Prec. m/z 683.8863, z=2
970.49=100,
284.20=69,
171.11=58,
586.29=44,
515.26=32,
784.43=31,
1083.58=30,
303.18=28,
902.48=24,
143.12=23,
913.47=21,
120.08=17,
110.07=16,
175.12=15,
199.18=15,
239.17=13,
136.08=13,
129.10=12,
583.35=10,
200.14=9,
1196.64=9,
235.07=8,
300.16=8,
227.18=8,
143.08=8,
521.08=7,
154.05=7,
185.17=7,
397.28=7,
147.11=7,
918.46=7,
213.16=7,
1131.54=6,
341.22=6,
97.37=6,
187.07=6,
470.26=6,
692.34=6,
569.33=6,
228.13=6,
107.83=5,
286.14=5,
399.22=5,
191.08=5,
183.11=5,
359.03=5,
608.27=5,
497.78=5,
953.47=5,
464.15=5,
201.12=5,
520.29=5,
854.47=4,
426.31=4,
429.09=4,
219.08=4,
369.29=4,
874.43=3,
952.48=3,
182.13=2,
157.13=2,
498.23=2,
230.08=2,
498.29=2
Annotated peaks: a2 143.12; b2 171.11; y1 175.12; internal VL-CO 185.17; internal GE 187.07; internal LL-CO 199.18; internal VL 213.16; internal LL 227.18; b3 284.20; internal GEV 286.14; internal LGE 300.16; y3 303.18; a4 369.29; b4 397.28; internal LGEV 399.22; y5-NH3 498.23; y5 515.26; b6 583.35; y6 586.29; y8 784.43; y9 913.47; y10-H2O 952.48; y10-NH3 953.47; y10 970.49; y11 1083.58
Proposed sequence: AVLLGEVVAPDGAR (confidence 0.99)
PTMs: none
Formula: C60H103N17O19
Error: -2.6 ppm
Matched intensity: 67%
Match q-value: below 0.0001
From protein: Protein nucleotidyltransferase YdiU (ydiU, A1B9D0)
Species: Paracoccus denitrificans
Precursor neutral mass: 1365.758 Da
Order taken from the database: A1-V2, P10-D11, G12-A13

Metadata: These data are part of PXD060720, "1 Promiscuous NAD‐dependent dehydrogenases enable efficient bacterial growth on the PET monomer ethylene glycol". This sample is of Paracoccus denitrificans SD1 origin. Conditions of this sample: material: cells. Protein digestion was performed with trypsin. The instrument was Orbitrap Exploris 480, and the fragmentation method was HCD.